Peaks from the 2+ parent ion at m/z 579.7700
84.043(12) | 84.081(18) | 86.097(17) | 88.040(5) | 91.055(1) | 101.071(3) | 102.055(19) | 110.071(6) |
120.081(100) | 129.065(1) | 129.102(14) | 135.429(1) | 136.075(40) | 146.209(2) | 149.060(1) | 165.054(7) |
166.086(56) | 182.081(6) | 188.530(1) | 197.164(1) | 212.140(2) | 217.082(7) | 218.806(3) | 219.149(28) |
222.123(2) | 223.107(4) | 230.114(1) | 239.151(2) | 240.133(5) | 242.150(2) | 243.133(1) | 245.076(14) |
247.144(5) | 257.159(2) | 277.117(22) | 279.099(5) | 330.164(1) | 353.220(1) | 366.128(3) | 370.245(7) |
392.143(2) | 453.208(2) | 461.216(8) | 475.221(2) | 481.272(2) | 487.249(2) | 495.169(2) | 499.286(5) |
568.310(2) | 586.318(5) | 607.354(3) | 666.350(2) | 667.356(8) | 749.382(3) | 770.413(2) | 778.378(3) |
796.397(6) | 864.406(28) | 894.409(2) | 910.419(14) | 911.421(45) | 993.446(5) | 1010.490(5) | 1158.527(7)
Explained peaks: y1 at 166.09 | b2 at 257.16 | b3 at 370.25 | b4 at 499.29 | b5 at 586.32 | b6 at 749.38 | b7 at 864.41 | b8 at 993.45 | y2-H2O at 277.12 | y3-H2O at 392.14 | b2-H2O at 239.15 | b2-NH3 at 240.13 | b3-NH3 at 353.22 | b4-H2O at 481.27 | b5-H2O at 568.31 | precursor at 1158.53 | int. ES at 217.08 | int. QL at 242.15 | int. LE at 243.13 | int. DE at 245.08 | int. YD at 279.10 | int. LES at 330.16 | int. SYD at 366.13 | int. ESYD at 495.17 | immonium E-H2O at 84.04 | immonium K-NH3 at 84.08 | immonium L/I at 86.10 | immonium D at 88.04 | immonium Q at 101.07 | immonium E at 102.06 | immonium F at 120.08 | immonium Y at 136.08
Sequences that fit:
  KQLESYDEF: near certain, 99%
Chemical formula: C52H75N11O19
Explained intensity: 68%
Bonds covered: 7 of 8
From protein: Centrosome-associated protein 350 (CEP350, Q5VT06)
Organism: Homo sapiens
Precursor neutral mass: 1157.525 Da
Residues whose order the peaks leave open: K1-Q2

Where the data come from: Organism: Homo sapiens. The sample: extract: MHC class I immunoprecipitated peptides. No digest: the peptides were measured without adding a protease. What were the spectra measured on? orbitrap.